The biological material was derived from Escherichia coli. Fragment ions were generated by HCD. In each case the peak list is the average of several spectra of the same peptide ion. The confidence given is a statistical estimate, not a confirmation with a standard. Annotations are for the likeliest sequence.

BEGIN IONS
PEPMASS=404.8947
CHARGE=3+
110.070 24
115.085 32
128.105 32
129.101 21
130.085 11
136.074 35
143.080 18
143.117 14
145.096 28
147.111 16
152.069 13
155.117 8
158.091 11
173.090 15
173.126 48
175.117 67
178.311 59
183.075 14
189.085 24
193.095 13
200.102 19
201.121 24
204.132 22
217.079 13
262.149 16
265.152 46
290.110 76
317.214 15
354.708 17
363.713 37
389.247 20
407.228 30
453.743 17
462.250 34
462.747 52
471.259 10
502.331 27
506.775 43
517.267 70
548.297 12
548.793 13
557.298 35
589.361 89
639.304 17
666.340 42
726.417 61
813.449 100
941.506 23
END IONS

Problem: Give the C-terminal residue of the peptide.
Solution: Arginine, i.e. R.

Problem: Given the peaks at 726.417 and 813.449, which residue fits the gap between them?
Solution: The match is serine (S): gap 87.032, residue mass 87.032.

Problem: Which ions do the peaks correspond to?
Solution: 175.117: y_1 +R | 389.247: y_3 +TL | 502.331: y_4 +L | 589.361: y_5 +S | 726.417: y_6 +H | 363.713: y_6²⁺ | 813.449: y_7 +S | 407.228: y_7²⁺ | 941.506: y_8 +Q | 471.259: y_8²⁺ | 506.775: y_9²⁺ +A | 557.298: y_10²⁺ +T | 201.121: b_2 +VT | 158.091: y_1-NH3 | 354.708: y_6-H2O²⁺ | 462.250: y_8-H2O²⁺ | 462.747: y_8-NH3²⁺ | 548.297: y_10-H2O²⁺ | 173.126: a_2 | 145.096: int(TA-CO) | 173.090: int(TA) | 200.102: int(AQ) | 110.070: immonium H | 548.793: y_10-H2O²⁺ iso1

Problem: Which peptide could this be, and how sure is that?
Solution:
  VTAQSHSLTLR: 0.99

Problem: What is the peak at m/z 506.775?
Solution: The ion y_9²⁺ accounts for m/z 506.775: the last 9 residues (AQSHSLTLR), charge 2+.

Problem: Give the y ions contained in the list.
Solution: y1, y3, y4, y5, y6, y7, y8, y9 and y10.